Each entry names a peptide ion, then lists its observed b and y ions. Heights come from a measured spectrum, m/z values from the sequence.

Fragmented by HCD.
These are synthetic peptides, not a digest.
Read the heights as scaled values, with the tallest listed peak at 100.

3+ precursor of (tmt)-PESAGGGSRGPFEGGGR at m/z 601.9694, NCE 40
peak 175.119 / 44 <y1+> | peak 289.162 / 7 <y3+> | peak 346.183 / 100 <y4+> | peak 360.177 / 8 <y7++> | peak 456.266 / 27 <b2+> | peak 475.226 / 27 <y5+> | peak 514.770 / 28 <b9++> | peak 543.298 / 42 <b3+> |
peak 595.787 / 12 <y13++> | peak 614.335 / 28 <b4+> | peak 622.294 / 21 <y6+> | peak 631.305 / 9 <y14++> | peak 665.341 / 22 <b12++> | peak 671.356 / 22 <b5+> | peak 674.821 / 48 <y15++> | peak 719.347 / 36 <y7+> |
peak 728.378 / 13 <b6+> | peak 729.862 / 29 <b13++> | peak 739.343 / 14 <y16++> | peak 758.373 / 9 <b14++> | peak 776.369 / 75 <y8+> | peak 785.399 / 20 <b7+> | peak 815.395 / 39 <b16++> | peak 872.431 / 14 <b8+>

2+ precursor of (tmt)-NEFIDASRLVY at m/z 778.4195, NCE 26
peak 182.081 / 1 <y1+> | peak 281.150 / 3 <y2+> | peak 344.213 / 8 <b1+> | peak 473.256 / 20 <b2+> | peak 550.335 / 2 <y4+> | peak 581.806 / 30 <b8++> | peak 620.324 / 11 <b3+> | peak 637.367 / 3 <y5+> |
peak 638.348 / 19 <b9++> | peak 687.883 / 98 <b10++> | peak 708.404 / 100 <y6+> | peak 733.408 / 15 <b4+> | peak 823.431 / 10 <y7+> | peak 848.435 / 98 <b5+> | peak 919.472 / 8 <b6+> | peak 936.515 / 9 <y8+> |
peak 1006.504 / 2 <b7+> | peak 1083.583 / 17 <y9+> | peak 1212.626 / 8 <y10+>

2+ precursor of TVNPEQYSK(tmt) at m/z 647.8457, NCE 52
peak 201.123 / 34 <b2+> | peak 315.166 / 3 <b3+> | peak 376.276 / 57 <y1+> | peak 463.308 / 100 <y2+> | peak 626.371 / 42 <y3+> | peak 754.430 / 10 <y4+> | peak 883.472 / 4 <y5+>

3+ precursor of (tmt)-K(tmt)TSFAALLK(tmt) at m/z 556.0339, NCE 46
peak 294.218 / 12 <b1++> | peak 344.742 / 17 <b2++> | peak 376.276 / 78 <y1+> | peak 388.258 / 59 <b3++> | peak 461.792 / 65 <b4++> | peak 489.360 / 58 <y2+> | peak 497.310 / 100 <b5++> | peak 532.829 / 55 <b6++> |
peak 587.428 / 15 <b1+> | peak 589.371 / 10 <b7++> | peak 602.444 / 26 <y3+> | peak 673.481 / 23 <y4+> | peak 688.476 / 5 <b2+> | peak 744.518 / 14 <y5+> | peak 775.508 / 12 <b3+> | peak 891.586 / 6 <y6+> |
peak 922.576 / 20 <b4+> | peak 978.619 / 5 <y7+> | peak 993.613 / 28 <b5+> | peak 1064.651 / 15 <b6+> | peak 1079.666 / 5 <y8+> | peak 1177.734 / 4 <b7+>

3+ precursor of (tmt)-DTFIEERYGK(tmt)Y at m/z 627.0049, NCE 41
peak 182.081 / 27 <y1+> | peak 345.197 / 42 <b1+> | peak 446.245 / 53 <b2+> | peak 458.266 / 21 <y5++> | peak 522.787 / 35 <y6++> | peak 539.339 / 36 <y2+> | peak 560.795 / 10 <b7++> | peak 593.313 / 100 <b3+> |
peak 596.361 / 64 <y3+> | peak 706.397 / 49 <b4+> | peak 717.385 / 8 <y9++> | peak 759.424 / 49 <y4+> | peak 767.909 / 24 <y10++> | peak 835.440 / 42 <b5+> | peak 964.482 / 18 <b6+> | peak 1173.610 / 4 <y7+>

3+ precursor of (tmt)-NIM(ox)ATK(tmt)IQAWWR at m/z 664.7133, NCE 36
peak 175.119 / 100 <y1+> | peak 344.213 / 57 <b1+> | peak 457.297 / 43 <b2+> | peak 567.341 / 14 <b6++> | peak 608.861 / 57 <y7++> | peak 618.315 / 14 <y4+> | peak 659.385 / 29 <y8++> | peak 687.913 / 29 <b8++> |
peak 694.904 / 43 <y9++> | peak 723.431 / 57 <b9++> | peak 746.373 / 29 <y5+> | peak 816.471 / 14 <b10++> | peak 859.457 / 29 <y6+>

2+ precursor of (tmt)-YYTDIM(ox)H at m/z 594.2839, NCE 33
peak 156.077 / 100 <y1+> | peak 303.112 / 16 <y2+> | peak 393.234 / 8 <b1+> | peak 416.196 / 7 <y3+> | peak 556.297 / 7 <b2+> | peak 657.345 / 5 <b3+> | peak 772.371 / 93 <b4+> | peak 885.456 / 43 <b5+> |
peak 1032.491 / 15 <b6+>

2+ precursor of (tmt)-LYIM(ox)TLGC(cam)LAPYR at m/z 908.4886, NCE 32
peak 175.119 / 25 <y1+> | peak 343.254 / 100 <b1+> | peak 435.235 / 25 <y3+> | peak 506.318 / 62 <b2+> | peak 619.402 / 38 <b3+> | peak 836.408 / 25 <y7+> | peak 949.492 / 25 <y8+> | peak 1050.540 / 25 <y9+> |
peak 1197.575 / 12 <y10+> | peak 1381.742 / 12 <b10+> | peak 1473.723 / 12 <y12+>